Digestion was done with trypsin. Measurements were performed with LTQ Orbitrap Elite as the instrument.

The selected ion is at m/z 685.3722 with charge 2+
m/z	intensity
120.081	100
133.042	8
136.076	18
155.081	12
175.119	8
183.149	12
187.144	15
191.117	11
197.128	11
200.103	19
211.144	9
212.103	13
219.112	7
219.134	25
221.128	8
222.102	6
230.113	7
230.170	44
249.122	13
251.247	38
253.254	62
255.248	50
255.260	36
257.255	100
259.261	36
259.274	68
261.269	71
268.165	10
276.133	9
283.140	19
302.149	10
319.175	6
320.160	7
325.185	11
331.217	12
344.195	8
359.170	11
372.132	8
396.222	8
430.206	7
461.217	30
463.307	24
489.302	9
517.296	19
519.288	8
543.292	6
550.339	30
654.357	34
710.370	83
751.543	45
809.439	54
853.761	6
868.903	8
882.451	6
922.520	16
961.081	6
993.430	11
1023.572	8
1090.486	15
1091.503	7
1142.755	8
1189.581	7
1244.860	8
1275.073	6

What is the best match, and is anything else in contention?
AGAFTLVC(+57.02)SSK(+229.16)
Posterior probability: 99%

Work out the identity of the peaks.
120.081: F immonium
133.042: C(cam) immonium
200.103: b3
230.170: intact tag
276.133: internal GAF
302.149: internal AFT-H2O
320.160: internal AFT
430.206: b5-H2O
463.307: y2
543.292: b6-H2O
550.339: y3
710.370: y4
809.439: y5
922.520: y6
1023.572: y7

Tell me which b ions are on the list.
b3.

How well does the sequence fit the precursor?
From the calculated m/z, 685.3710, an error of +1.8 ppm follows.